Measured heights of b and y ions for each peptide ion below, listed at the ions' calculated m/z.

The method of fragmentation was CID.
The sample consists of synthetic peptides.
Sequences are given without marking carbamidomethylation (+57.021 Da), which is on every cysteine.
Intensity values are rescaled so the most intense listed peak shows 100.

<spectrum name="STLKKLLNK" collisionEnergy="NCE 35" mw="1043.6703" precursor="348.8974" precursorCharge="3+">
<m_z>147.113 189.087 244.166 261.156 308.213 336.226 372.261 374.240 428.803 449.790 479.326 487.324 558.361 615.419</m_z>
<abundance>7 17 17 10 7 7 13 27 100 17 23 17 7 13</abundance>
<ion>"y1+" "b2+" "y4++" "y2+" "y5++" "b6++" "y6++" "y3+" "y7++" "b8++" "y8++" "y4+" "b5+" "y5+"</ion>
</spectrum>

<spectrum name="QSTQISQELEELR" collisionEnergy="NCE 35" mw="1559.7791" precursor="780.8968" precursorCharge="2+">
<m_z>288.203 317.146 417.246 445.204 502.256 546.288 558.288 622.828 645.320 659.372 673.352 716.868 773.379 788.415 902.421 916.473 1003.505 1015.505 1116.589 1144.548 1244.648 1273.591 1345.696 1386.675</m_z>
<abundance>9 2 13 3 1 23 7 5 8 16 9 6 3 16 4 17 100 6 20 4 7 3 8 5</abundance>
<ion>"y2+" "b3+" "y3+" "b4+" "y8++" "y4+" "b5+" "y10++" "b6+" "y5+" "y11++" "y12++" "b7+" "y6+" "b8+" "y7+" "y8+" "b9+" "y9+" "b10+" "y10+" "b11+" "y11+" "b12+"</ion>
</spectrum>

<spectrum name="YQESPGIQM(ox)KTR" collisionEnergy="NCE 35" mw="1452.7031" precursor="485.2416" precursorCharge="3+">
<m_z>292.129 421.172 425.234 473.761 508.204 517.277 581.798 645.827</m_z>
<abundance>16 3 4 32 1 10 100 8</abundance>
<ion>"b2+" "b3+" "y7++" "y8++" "b4+" "y9++" "y10++" "y11++"</ion>
</spectrum>

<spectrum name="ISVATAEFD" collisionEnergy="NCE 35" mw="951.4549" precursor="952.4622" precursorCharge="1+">
<m_z>410.156 472.277 481.193 543.314 582.241 653.278 672.356 752.346 819.425 839.378</m_z>
<abundance>4 8 4 25 35 29 77 25 100 2</abundance>
<ion>"y3+" "b5+" "y4+" "b6+" "y5+" "y6+" "b7+" "y7+" "b8+" "y8+"</ion>
</spectrum>

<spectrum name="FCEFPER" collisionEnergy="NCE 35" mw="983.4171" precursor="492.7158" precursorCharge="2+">
<m_z>175.119 304.162 308.106 401.214 419.182 437.149 548.283 584.217 677.325 810.313 837.356</m_z>
<abundance>3 1 35 30 13 18 36 10 100 1 6</abundance>
<ion>"y1+" "y2+" "b2+" "y3+" "y6++" "b3+" "y4+" "b4+" "y5+" "b6+" "y6+"</ion>
</spectrum>

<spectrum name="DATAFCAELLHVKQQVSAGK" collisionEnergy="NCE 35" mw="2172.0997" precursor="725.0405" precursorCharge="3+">
<m_z>288.119 359.156 362.203 461.272 472.780 506.225 541.309 597.851 654.393 664.819 666.255 717.389 718.915 754.433 834.448 845.484 907.983 943.501 944.552 994.025 1014.004 1092.503</m_z>
<abundance>4 3 1 1 2 3 7 5 6 2 2 2 5 18 51 5 100 58 23 27 1 1</abundance>
<ion>"b3+" "b4+" "y4+" "y5+" "y9++" "b5+" "y10++" "y11++" "y12++" "b12++" "b6+" "y7+" "y13++" "y14++" "y15++" "y8+" "y16++" "y17++" "y9+" "y18++" "b19++" "b10+"</ion>
</spectrum>

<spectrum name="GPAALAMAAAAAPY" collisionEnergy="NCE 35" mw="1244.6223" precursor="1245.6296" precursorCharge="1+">
<m_z>683.354 754.392 765.360 825.429 836.397 896.466 949.481 967.503 1064.556</m_z>
<abundance>3 8 4 16 5 38 18 100 4</abundance>
<ion>"b8+" "b9+" "y8+" "b10+" "y9+" "b11+" "y10+" "b12+" "b13+"</ion>
</spectrum>

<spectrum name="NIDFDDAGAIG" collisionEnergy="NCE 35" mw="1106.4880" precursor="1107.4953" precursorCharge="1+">
<m_z>605.257 618.273 720.284 791.321 848.342 880.368 919.379 1032.463</m_z>
<abundance>2 2 2 7 6 2 40 100</abundance>
<ion>"b5+" "y7+" "b6+" "b7+" "b8+" "y9+" "b9+" "b10+"</ion>
</spectrum>

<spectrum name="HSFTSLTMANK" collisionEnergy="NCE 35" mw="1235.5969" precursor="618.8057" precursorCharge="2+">
<m_z>225.098 261.156 332.193 372.167 433.226 453.213 463.233 473.214 488.731 545.753 550.276 560.246 564.281 673.330 677.365 764.397 774.378 865.445 905.419 976.456 1012.513 1090.499 1099.545</m_z>
<abundance>30 11 10 7 1 1 13 5 3 2 1 5 28 15 14 21 12 39 14 24 100 18 72</abundance>
<ion>"b2+" "y2+" "y3+" "b3+" "y8++" "b8++" "y4+" "b4+" "b9++" "b10++" "y10++" "b5+" "y5+" "b6+" "y6+" "y7+" "b7+" "y8+" "b8+" "b9+" "y9+" "b10+" "y10+"</ion>
</spectrum>

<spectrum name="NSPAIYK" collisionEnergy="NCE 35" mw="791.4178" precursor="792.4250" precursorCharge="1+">
<m_z>299.135 310.176 370.172 423.260 483.256 494.297 591.350 646.320 678.382</m_z>
<abundance>2 15 16 12 25 3 100 21 12</abundance>
<ion>"b3+" "y2+" "b4+" "y3+" "b5+" "y4+" "y5+" "b6+" "y6+"</ion>
</spectrum>

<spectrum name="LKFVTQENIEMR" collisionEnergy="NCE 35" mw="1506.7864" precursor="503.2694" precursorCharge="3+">
<m_z>175.119 195.131 218.105 242.186 274.647 295.189 306.159 331.668 359.218 389.255 396.189 423.740 435.202 460.219 480.761 488.323 510.743 537.303 548.286 560.277 589.371 601.824 633.811 662.329 667.345 697.858 717.429 791.372 846.472 919.430 960.515 1020.478</m_z>
<abundance>9 3 1 20 9 4 28 8 12 6 6 19 100 21 55 64 17 24 35 8 16 9 69 34 2 14 7 24 7 2 9 2</abundance>
<ion>"y1+" "b3++" "y3++" "b2+" "y4++" "b5++" "y2+" "y5++" "b6++" "b3+" "y6++" "b7++" "y3+" "y7++" "b8++" "b4+" "y8++" "b9++" "y4+" "y9++" "b5+" "b10++" "y10++" "y5+" "b11++" "y11++" "b6+" "y6+" "b7+" "y7+" "b8+" "y8+"</ion>
</spectrum>

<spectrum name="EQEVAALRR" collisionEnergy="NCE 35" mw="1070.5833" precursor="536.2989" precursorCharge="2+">
<m_z>175.119 343.227 407.748 471.778 515.341 586.378 897.479</m_z>
<abundance>18 53 12 100 6 12 35</abundance>
<ion>"y1+" "y6++" "y7++" "y8++" "y4+" "y5+" "b8+"</ion>
</spectrum>

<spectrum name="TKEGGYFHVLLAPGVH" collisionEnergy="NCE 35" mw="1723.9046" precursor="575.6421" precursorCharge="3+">
<m_z>230.150 240.632 255.145 297.174 312.167 359.193 392.187 403.250 409.219 416.214 460.717 471.780 473.235 480.257 510.251 545.314 566.793 593.341 623.335 626.846 636.299 655.356 658.854 683.867 706.425 707.380 735.891 748.388 783.367 785.425 805.493 812.436 920.426 942.552 1019.495 1089.620 1316.700</m_z>
<abundance>10 2 2 2 2 7 2 2 31 2 22 5 3 17 41 5 26 18 21 3 4 5 21 35 36 15 3 100 4 26 13 1 5 2 2 1 1</abundance>
<ion>"b2+" "y5++" "y2+" "y6++" "y3+" "b3+" "b7++" "y8++" "y4+" "b4+" "b8++" "y9++" "b5+" "y5+" "b9++" "y10++" "b10++" "y6+" "b11++" "y11++" "b6+" "y12++" "b12++" "y13++" "y7+" "b13++" "b14++" "y14++" "b7+" "b15++" "y8+" "y15++" "b8+" "y9+" "b9+" "y10+" "b12+"</ion>
</spectrum>